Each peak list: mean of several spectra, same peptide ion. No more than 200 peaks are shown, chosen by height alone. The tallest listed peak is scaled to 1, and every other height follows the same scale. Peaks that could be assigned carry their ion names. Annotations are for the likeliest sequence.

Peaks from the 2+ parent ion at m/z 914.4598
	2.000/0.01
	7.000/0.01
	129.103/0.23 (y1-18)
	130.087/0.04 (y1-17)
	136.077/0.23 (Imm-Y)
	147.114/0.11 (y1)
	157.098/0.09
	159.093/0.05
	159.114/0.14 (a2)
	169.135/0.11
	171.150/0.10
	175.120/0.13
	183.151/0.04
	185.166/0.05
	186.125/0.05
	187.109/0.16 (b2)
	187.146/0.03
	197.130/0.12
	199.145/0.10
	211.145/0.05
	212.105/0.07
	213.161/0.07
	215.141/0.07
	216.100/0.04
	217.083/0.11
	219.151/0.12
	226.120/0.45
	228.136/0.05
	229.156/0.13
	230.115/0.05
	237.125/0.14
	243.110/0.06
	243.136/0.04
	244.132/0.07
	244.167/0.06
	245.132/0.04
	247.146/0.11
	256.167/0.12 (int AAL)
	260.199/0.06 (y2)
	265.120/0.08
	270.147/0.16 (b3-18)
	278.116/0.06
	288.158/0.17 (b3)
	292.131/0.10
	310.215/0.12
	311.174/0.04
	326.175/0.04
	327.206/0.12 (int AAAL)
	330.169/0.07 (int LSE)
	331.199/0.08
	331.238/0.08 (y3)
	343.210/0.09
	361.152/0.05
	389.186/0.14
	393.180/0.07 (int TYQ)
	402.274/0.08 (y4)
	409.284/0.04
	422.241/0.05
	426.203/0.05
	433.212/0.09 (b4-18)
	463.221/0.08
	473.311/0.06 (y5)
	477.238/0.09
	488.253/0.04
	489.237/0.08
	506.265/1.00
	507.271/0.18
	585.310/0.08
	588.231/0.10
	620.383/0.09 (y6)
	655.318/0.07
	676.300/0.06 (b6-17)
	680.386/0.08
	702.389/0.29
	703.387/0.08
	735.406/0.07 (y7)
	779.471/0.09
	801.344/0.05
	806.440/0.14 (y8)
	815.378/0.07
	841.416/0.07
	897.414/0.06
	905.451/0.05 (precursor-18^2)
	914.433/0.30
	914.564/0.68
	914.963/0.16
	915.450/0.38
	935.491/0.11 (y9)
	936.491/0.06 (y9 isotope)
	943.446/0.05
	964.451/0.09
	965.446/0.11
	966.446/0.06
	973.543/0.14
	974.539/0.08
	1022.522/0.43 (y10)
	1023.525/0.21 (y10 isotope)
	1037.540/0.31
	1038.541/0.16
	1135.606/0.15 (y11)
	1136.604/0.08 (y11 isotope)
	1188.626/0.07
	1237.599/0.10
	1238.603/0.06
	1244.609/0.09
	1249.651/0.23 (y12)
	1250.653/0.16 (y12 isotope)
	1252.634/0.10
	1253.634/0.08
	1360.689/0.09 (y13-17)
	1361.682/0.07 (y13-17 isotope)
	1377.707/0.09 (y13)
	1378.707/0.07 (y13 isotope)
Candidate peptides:
1. SVTYQNLSEADFAAALK (very high)
Modified residues: none
Formula: C81H126N20O28
Monoisotopic mass: 1826.9050 Da

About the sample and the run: The origin of the sample is Escherichia coli. For these spectra the fragmentation method was HCD.